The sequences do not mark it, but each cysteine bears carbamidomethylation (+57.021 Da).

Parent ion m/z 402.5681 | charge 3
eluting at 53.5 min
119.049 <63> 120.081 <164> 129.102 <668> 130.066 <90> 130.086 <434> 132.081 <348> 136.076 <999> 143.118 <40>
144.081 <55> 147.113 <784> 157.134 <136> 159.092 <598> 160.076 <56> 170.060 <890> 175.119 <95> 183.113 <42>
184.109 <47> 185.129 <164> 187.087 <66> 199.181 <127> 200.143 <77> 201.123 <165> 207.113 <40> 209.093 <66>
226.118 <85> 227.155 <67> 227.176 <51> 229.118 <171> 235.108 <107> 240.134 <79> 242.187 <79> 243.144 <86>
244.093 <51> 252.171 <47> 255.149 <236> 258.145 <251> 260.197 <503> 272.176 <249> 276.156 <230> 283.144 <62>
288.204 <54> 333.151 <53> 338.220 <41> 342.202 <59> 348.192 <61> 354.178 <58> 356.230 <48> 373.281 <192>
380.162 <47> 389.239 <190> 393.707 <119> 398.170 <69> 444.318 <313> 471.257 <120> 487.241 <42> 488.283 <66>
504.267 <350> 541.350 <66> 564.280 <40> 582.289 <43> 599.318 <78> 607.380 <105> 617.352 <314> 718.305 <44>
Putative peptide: NKLDQYAILK
ID confidence: confident
PTMs: none; Formula: C55H92N14O16; Matched intensity: 42%; From protein: 60S ribosomal protein L23A (LOC101246658, A0A3Q7HVY6); Residues: 66-75; Taxon: Solanum lycopersicum; Precursor neutral mass: 1204.682 Da
Explained peaks:
  129.102 y1-H2O+
  130.086 y1-NH3+
  136.076 Imm-Y
  147.113 y1+
  226.118 b2-NH3+
  242.187 y2-H2O+
  243.144 b2+
  260.197 y2+
  338.220 b3-H2O+
  348.192 int YAI
  356.230 b3+
  373.281 y3+
  444.318 y4+
  471.257 b4+
  582.289 b5-NH3+
  599.318 b5+
  607.380 y5+

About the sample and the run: The sample was sourced from Solanum lycopersicum. Recorded for this sample: strain: Micro-Tom; material: stamens from 10 mm floral buds. Peptides were produced with trypsin as the protease. Acquisition instrument: Q Exactive.